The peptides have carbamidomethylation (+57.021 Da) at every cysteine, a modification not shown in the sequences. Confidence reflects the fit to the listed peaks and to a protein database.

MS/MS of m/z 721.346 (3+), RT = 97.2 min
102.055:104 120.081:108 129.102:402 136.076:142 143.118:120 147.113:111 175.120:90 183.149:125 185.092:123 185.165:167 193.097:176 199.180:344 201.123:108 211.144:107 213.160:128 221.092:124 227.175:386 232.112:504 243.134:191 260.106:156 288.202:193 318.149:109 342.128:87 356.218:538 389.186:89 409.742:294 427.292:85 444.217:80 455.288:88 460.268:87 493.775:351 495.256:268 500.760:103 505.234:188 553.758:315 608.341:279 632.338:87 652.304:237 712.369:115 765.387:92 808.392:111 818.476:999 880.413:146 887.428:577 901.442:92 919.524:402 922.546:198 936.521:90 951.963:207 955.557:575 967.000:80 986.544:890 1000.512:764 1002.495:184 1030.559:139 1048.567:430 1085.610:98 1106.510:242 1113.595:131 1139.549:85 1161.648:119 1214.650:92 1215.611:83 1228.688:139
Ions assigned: 175.12 (y1+ +R); 288.20 (y2+ +L); 1002.50 (y9+); 1139.55 (y10+ +H); 808.39 (y14++); 901.44 (y16++ +SV); 951.96 (y17++ +T); 260.11 (b2+ +CV); 880.41 (b16++); 232.11 (a2+); 102.06 (immonium E); 136.08 (immonium Y)
Putative peptide: CVTSVYALEHANDALDDLR - fairly high, 90%
Explained intensity: 14%
Bond coverage: 8 of 18
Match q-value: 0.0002
Neutral mass: 2161.016 Da
Probable co-eluting peptide: GLM[+15.9949]AKPSGEIIETPIISNFK, charge 3, m/z 721.06; its peaks: 147.11 (y1+); 318.15 (b3+); 389.19 (b4+); 495.26 (y4+); 608.34 (y5+); 818.48 (y7+); 887.43 (b9+); 919.52 (y8+); 1000.51 (b10+); 1048.57 (y9+); 1113.60 (b11+); 1161.65 (y10+)

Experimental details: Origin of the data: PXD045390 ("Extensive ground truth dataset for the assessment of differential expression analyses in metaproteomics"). Protease for the digest: trypsin. MS2 spectra: HCD, acquired on Orbitrap Exploris 480.